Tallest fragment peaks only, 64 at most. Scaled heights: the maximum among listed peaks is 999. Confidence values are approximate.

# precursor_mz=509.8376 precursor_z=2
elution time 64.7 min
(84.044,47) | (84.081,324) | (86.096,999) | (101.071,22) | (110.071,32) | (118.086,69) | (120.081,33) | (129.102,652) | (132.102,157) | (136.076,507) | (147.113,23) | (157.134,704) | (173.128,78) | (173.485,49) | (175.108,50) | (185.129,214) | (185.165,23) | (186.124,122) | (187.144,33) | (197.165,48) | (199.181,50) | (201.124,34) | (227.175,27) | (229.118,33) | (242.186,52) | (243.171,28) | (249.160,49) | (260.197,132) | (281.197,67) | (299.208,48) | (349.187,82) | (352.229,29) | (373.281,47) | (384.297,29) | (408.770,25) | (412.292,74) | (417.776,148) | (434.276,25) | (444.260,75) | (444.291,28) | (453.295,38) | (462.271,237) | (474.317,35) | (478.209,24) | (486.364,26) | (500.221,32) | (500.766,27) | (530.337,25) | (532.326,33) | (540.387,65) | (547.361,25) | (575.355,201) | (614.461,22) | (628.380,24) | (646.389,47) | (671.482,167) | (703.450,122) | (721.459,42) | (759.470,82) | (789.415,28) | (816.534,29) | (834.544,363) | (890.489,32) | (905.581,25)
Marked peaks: K-NH3 immonium (84.081), L/I immonium (86.096), y1+ (132.102), Y immonium (136.076), a2+ (157.134), b2+ (185.129), int. GK (186.124), int. LL-CO (199.181), int. LL (227.175), y2-H2O+ (242.186), y2-NH3+ (243.171), y2+ (260.197), int. GKL (299.208), int. YGK (349.187), y3+ (373.281), int. GKLL (412.292), y7++ (417.776), b8++ (444.291), int. LYGK (462.271), y8++ (474.317), y4+ (486.364), y5+ (614.461), b6-H2O+ (628.380), b6+ (646.389), y6+ (671.482), b7+ (759.470), y7+ (834.544)
Peptide call: ALYGKLLKL
ID confidence: confident, 99%
Monoisotopic mass: 1017.6587 Da
Mass error: +2.0 ppm
Protein's organism: Homo sapiens
Neutral mass: 1017.661 Da
Stretches of unproven order: none

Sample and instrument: The sample derives from Homo sapiens. Sample details: run type: fraction series; strain: SK-N-MC expressing HLA-A*02:01; material: cells; health: Ewing sarcoma; treatment: interferon gamma; dose: 100 IU/mL; time: 24 h; extract: HLA class I peptides (bb7.2 immunoprecipitation); fraction: 7. The workflow contained no protease digestion step. Fragment spectra were generated by HCD and measured on Orbitrap Fusion.